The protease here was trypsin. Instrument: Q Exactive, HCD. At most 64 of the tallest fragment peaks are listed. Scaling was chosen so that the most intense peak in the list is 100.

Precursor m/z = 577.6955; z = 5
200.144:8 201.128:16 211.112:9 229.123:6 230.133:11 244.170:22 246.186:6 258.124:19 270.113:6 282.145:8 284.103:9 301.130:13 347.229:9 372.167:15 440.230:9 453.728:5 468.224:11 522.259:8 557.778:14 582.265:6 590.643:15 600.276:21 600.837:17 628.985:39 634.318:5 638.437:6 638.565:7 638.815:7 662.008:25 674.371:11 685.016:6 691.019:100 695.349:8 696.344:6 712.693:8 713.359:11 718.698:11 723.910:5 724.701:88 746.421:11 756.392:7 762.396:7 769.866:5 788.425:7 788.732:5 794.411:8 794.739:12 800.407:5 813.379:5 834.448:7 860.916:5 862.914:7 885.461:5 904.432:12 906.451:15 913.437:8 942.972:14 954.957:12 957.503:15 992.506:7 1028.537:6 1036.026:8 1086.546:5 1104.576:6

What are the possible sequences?
EVAWNLTSVDLVRASEAHC[+57.0215]HYVTVK (high)

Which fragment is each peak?
ion	m/z
y3 +TVK	347.23
y6 +HYV	746.42
y7 +C[+57.0215]	906.45
y7++	453.73
y8++ +H	522.26
y9++ +A	557.78
y15++	885.46
y15+++	590.64
y16++ +D	942.97
y16+++	628.99
y17++ +V	992.51
y17+++	662.01
y18++ +S	1036.03
y18+++	691.02
y19++ +T	1086.55
y19+++	724.70
y20+++ +L	762.40
y21+++ +N	800.41
b5	600.28
b6 +L	713.36
b3-H2O	282.15
b4-H2O	468.22
b5-H2O	582.27
b6-H2O	695.35
internal AW	258.12
internal WN	301.13
internal AWN	372.17

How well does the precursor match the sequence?
We calculate m/z 577.6940, so the error is +2.5 ppm.

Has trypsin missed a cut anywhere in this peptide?
Missed cleavages: 1; C-terminal to R13.